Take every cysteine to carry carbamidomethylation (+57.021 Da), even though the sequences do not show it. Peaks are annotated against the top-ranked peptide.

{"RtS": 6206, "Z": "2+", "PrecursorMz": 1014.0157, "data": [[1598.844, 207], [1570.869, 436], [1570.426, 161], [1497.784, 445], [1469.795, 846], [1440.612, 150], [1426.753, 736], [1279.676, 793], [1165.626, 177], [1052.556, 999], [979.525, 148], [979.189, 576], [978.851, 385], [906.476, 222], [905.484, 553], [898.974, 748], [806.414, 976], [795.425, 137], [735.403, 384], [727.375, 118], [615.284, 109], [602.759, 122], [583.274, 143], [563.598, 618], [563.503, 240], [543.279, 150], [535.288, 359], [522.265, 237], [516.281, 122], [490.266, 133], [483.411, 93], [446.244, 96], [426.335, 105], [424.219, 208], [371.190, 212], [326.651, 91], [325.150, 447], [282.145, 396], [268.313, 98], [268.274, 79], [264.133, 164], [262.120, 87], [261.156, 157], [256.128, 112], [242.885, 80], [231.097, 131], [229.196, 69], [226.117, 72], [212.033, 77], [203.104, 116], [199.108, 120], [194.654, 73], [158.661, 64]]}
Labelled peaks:
y2: 261.156
y4: 522.265
y7: 806.414
y8: 905.484
y9: 1052.556
y10: 1165.626
y11: 1279.676
y12: 1426.753
y13: 1497.784
y14: 1598.844
y16^2: 898.974
b2: 231.097
b6-H2O: 583.274
a2: 203.104
internal PT: 199.108
internal FN: 262.120
internal PTTA: 371.190
Suggested sequence: TEPTTAFNLFVGNLNFNK
Certainty: 0.99
Modified residues: none
Chemical formula: C93H139N23O28
Theoretical neutral mass: 2026.0160 Da
Cleavages seen: 11 of 17
Residues whose order the peaks leave open: T1-E2, P3-T4, G12-L14, N15-F16, N17-K18

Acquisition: The sample originates from Homo sapiens. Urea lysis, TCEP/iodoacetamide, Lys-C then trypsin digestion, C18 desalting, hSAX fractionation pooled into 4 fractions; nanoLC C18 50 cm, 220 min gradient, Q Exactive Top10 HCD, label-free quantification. Recorded for this sample: strain: NB4; material: cells; medium: RPMI-1640; method: label-free nanoLC-MS/MS, Q Exactive, Top10 HCD. Fragmentation = HCD.